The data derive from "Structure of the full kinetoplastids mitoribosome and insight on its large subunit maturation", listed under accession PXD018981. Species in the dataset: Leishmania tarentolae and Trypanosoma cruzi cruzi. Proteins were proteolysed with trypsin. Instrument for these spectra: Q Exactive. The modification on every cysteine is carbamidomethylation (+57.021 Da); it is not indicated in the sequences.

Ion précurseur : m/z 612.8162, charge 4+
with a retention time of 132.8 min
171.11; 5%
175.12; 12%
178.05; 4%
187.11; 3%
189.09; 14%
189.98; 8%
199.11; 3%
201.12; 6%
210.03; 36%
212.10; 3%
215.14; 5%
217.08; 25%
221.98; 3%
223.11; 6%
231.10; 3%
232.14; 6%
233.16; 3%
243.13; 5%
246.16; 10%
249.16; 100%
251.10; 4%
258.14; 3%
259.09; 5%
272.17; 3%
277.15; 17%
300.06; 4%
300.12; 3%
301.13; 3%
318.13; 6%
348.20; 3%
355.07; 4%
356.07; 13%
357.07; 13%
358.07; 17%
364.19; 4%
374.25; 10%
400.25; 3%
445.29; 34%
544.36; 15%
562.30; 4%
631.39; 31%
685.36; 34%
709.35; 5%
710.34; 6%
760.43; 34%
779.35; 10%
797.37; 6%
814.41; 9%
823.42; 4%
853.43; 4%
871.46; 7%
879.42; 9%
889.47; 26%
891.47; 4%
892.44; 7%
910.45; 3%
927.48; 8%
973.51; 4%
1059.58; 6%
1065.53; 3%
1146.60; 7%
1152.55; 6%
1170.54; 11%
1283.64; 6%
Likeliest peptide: LYSETPLHDVFSGLEESVAKAR
ID confidence: almost certain
Modified residues: none
Chemical formula: C109H170N28O36
Calculated monoisotopic mass: 2447.2333 Da
Matched intensity: 62%
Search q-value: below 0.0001
Protein match: Uncharacterized protein (LtaPh_2209500, A0A640KGX4)
Residues: 441-462
Neutral mass: 2447.236 Da
Residues whose order the peaks leave open: L1-Y2, E4-F11, G13-L14
Peak assignments:
| m/z | ion |
|---|---|
| 175.12 | y1 |
| 246.16 | y2 |
| 374.25 | y3 |
| 445.29 | y4 |
| 544.36 | y5 |
| 631.39 | y6 |
| 760.43 | y7 |
| 889.47 | y8 |
| 1059.58 | y10 |
| 1146.60 | y11 |
| 277.15 | b2 |
| 364.19 | b3 |
| 871.46 | y8-H2O |
| 814.41 | y15-NH3 2+ |
| 249.16 | a2 |
| 171.11 | internal GL |
| 187.11 | internal SV |
| 189.09 | internal SE-CO |
| 199.11 | internal TP |
| 215.14 | internal LE-CO |
| 217.08 | internal SE |
| 223.11 | internal YS-CO |
| 231.10 | internal ET |
| 243.13 | internal LE |
| 251.10 | internal YS |
| 258.14 | internal SGL |
| 259.09 | internal EE |
| 300.12 | internal SET-H2O |
| 318.13 | internal SET |
| 348.20 | internal PLH |
| 562.30 | internal PLHDV |